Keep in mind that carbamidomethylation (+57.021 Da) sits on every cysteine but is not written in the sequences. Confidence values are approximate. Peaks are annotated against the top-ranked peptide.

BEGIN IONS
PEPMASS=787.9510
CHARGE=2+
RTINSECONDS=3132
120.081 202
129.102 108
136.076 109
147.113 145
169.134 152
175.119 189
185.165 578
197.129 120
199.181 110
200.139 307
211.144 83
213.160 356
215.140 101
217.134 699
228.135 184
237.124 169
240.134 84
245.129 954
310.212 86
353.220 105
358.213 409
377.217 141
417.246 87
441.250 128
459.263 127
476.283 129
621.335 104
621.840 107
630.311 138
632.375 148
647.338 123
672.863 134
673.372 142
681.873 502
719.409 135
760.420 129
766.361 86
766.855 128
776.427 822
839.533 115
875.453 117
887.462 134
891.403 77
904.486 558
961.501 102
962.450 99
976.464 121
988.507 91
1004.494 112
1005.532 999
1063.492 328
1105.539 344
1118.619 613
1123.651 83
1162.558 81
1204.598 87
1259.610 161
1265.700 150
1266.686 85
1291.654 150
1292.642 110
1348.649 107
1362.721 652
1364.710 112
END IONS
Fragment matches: y1+ +R 175.119, y3+ +TT 377.217, y4+ +V 476.283, y6+ +GV 632.375, y7+ +S 719.409, y8+ +G 776.427, y9+ +Q 904.486, y10+ +T 1005.532, y11+ +L 1118.619, y13++ +PF 681.873, b2+ +IV 213.160, b3+ +P 310.212, y9-NH3+ 887.462, y10-NH3+ 988.507, y13-H2O++ 672.863, a2+ 185.165, internal-VP-CO 169.134, internal-VP 197.129, internal-LT 215.140, internal-PF-CO 217.134, internal-PF 245.129, internal-PFL 358.213, internal-PFLT 459.263, immonium F 120.081
Putative peptide: IVPFLTQGSGVVTTR [99%]
Calculated mass: 1573.8828 Da
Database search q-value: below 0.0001
Observed mass: 1573.887 Da
Residues whose order the peaks leave open: I1-V2, G10-V11
Likely co-fragmented peptide: FGLPVTAEDLGSDGAK [z=2] - y1+ 147.113, y7+ 647.338, y9+ 891.403, y10+ 962.450, y11+ 1063.492, y12+ 1162.558, y13+ 1259.610

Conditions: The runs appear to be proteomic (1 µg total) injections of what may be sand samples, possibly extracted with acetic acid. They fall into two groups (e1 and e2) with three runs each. Proteins were digested with trypsin. Fragmented by HCD.